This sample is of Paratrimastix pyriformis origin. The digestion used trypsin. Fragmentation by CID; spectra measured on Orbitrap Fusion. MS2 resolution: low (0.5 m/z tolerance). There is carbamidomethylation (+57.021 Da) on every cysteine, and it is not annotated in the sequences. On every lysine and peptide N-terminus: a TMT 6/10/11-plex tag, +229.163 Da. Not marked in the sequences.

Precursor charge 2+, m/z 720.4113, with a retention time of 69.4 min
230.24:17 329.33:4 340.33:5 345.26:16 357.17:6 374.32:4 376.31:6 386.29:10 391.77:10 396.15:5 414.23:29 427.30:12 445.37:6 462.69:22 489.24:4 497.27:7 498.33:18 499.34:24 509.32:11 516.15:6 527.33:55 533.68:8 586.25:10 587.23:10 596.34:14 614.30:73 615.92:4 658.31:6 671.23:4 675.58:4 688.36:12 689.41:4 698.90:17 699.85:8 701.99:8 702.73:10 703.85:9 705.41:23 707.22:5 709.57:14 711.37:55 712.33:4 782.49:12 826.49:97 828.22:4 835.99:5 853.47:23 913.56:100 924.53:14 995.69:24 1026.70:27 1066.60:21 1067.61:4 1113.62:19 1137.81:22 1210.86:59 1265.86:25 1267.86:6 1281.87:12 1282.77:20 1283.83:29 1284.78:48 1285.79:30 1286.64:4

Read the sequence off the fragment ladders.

Converting the precursor at m/z 720.4113 (2+) to neutral mass gives 1438.808 Da.

y ladder as read from the C-terminus, with water plus a proton (19.018) as the base:
y 374.32: +355.30 = a gap (residues unknown)
y 445.37: +71.05 = A
y 516.15: +70.78 = A
y 587.23: +71.08 = A
y 658.31: +71.08 = A
y 826.49: +168.18 = a gap, perhaps A + P
y 913.56: +87.07 = S
y 1026.70: +113.14 = L/I
y 1113.62: +86.92 = S
Step from the final y ion to the whole peptide (MH+): 326.20 = P with the terminal +229.16

With a proton (1.007) as the starting point, the b ladder from the N-terminus reads:
b2 414.23: +413.22 = a gap, perhaps A + L/I, or P + S, after taking off the terminal +229.16
b3 527.33: +113.10 = L/I
b4 614.30: +86.97 = S
b6 782.49: +168.19 = a gap, perhaps A + P
b7 853.47: +70.98 = A
b8 924.53: +71.06 = A
b9 995.69: +71.16 = A
b10 1066.60: +70.91 = A
b11 1137.81: +71.21 = A
b12 1265.86: +128.05 = Q
Remaining mass between the last b ion and MH+ - H2O: 155.94 = R

From these steps alone: PSLS{168.19}AAAAAQR. L is written for L/I.

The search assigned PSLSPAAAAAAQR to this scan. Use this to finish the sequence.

PA accounts for the 168.19 gap (calc. 168.090).
Total: 1438.810 Da calculated, 1438.808 Da from the precursor.

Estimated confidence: 0.99
Annotation:
357.17,y3-NH3
374.32,y3
386.29,a2
396.15,b2-H2O
414.23,b2
427.30,y4-H2O
445.37,y4
498.33,y5-H2O
499.34,a3
509.32,b3-H2O
516.15,y5
527.33,b3
586.25,a4
587.23,y6
596.34,b4-H2O
614.30,b4
658.31,y7
782.49,b6
826.49,y9
853.47,b7
913.56,y10
924.53,b8
995.69,b9
1026.70,y11
1066.60,b10
1067.61,b10+i
1113.62,y12
1137.81,b11
1265.86,b12